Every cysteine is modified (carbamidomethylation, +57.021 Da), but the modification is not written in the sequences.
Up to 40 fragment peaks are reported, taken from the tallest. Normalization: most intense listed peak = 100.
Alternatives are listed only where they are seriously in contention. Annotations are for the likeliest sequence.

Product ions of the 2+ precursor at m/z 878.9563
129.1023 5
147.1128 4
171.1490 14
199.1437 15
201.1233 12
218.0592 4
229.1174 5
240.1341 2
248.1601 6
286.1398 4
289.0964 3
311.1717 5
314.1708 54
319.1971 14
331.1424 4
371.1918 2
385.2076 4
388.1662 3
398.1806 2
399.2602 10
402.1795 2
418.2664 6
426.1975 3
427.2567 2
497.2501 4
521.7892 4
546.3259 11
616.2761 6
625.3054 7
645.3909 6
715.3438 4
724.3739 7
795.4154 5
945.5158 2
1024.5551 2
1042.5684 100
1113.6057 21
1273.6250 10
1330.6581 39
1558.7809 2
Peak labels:
m/z 147.1128: y1
m/z 248.1601: y2
m/z 319.1971: y3
m/z 418.2664: y4
m/z 546.3259: y5
m/z 645.3909: y6
m/z 945.5158: y9
m/z 1042.5684: y10
m/z 521.7892: y10^2
m/z 1113.6057: y11
m/z 1273.6250: y12
m/z 1330.6581: y13
m/z 1558.7809: y15
m/z 199.1437: b2
m/z 314.1708: b3
m/z 427.2567: b4
m/z 715.3438: b7
m/z 129.1023: y1-H2O
m/z 1024.5551: y10-H2O
m/z 171.1490: a2
m/z 399.2602: a4
m/z 201.1233: int. DI-CO
m/z 218.0592: int. GC
m/z 229.1174: int. DI
m/z 286.1398: int. DIG
m/z 289.0964: int. GCA
m/z 331.1424: int. IGC
m/z 385.2076: int. VDIG
m/z 398.1806: int. PGGW
m/z 402.1795: int. IGCA
m/z 497.2501: int. PGGWV
m/z 625.3054: int. PGGWVQ
Sequence: VVDIGCAPGGWVQVATK - confident
Modifications: only the fixed ones
Precursor mass error: +0.1 ppm
Explained intensity: 92%
Bond coverage: 13 of 16
From protein: Ribosomal RNA large subunit methyltransferase E (rlmE, A0A060HS43)
Position in protein: 44-60
Observed mass: 1755.898 Da

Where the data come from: The sample was taken from Nitrososphaera viennensis EN76. The study examines how the soil ammonia-oxidizing archaeon Nitrososphaera viennensis responds to copper limitation induced by the chelator TETA. Transcriptomics compared copper-limited and copper-replete cultures. Proteomics covered only two copper-limited cultures harvested on day 13, with no control proteomes. Protease: trypsin. Which instrument? Q Exactive Plus. Multiply charged fragments may be listed at their singly charged m/z, since the data were charge-deconvoluted.